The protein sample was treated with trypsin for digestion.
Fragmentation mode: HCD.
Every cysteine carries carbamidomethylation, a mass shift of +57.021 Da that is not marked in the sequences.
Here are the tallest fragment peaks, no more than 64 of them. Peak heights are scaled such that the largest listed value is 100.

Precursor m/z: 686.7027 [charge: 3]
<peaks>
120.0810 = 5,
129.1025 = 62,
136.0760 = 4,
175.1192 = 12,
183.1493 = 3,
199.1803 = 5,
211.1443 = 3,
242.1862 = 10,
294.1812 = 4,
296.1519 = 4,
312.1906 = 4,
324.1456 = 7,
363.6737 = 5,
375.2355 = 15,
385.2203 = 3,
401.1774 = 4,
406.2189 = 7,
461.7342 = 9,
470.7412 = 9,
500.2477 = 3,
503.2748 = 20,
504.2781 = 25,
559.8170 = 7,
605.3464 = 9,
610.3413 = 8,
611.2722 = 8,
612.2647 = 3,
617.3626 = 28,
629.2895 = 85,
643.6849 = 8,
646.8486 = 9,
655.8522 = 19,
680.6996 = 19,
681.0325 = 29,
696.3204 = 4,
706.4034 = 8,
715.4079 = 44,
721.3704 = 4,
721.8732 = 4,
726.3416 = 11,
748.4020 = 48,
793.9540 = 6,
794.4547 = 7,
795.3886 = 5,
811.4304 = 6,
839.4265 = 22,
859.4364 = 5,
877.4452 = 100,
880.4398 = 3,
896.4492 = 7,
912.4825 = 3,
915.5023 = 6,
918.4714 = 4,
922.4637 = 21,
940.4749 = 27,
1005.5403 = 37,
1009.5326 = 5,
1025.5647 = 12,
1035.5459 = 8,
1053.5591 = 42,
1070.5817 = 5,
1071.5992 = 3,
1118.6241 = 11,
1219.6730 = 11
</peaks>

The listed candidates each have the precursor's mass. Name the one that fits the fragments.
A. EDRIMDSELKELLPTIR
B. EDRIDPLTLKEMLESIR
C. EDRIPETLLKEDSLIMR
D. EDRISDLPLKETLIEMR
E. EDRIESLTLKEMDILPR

Which one? B, EDRIDPLTLKEMLESIR. In terms of matched b and y ions, the counts are 2 for A, 23 for B, 2 for C, 2 for D and 2 for E.

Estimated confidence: 99%
Peak labels:
175.1192 y1
183.1493 int. PL-CO
211.1443 int. PL
242.1862 int. LK
294.1812 int. PLT-H2O
312.1906 int. PLT
363.6737 b6++
375.2355 y3
385.2203 int. DRI
401.1774 b3
461.7342 b8-H2O++
470.7412 b8++
500.2477 int. DRID
503.2748 y8++
504.2781 y4
559.8170 y9++
605.3464 y15+++
610.3413 y10++
612.2647 b5-NH3
617.3626 y5
629.2895 b5
643.6849 y16+++
646.8486 b11-H2O++
655.8522 b11++
680.6996 parent-H2O+++
681.0325 parent-NH3+++
706.4034 y12-H2O++
715.4079 y12++
721.3704 b12++
721.8732 b12++ isotope
726.3416 b6
748.4020 y6
811.4304 a7
839.4265 b7
859.4364 y7-H2O
877.4452 y7
912.4825 a8
922.4637 b8-H2O
940.4749 b8
1005.5403 y8
1025.5647 a9
1035.5459 b9-H2O
1053.5591 b9
1118.6241 y9
1219.6730 y10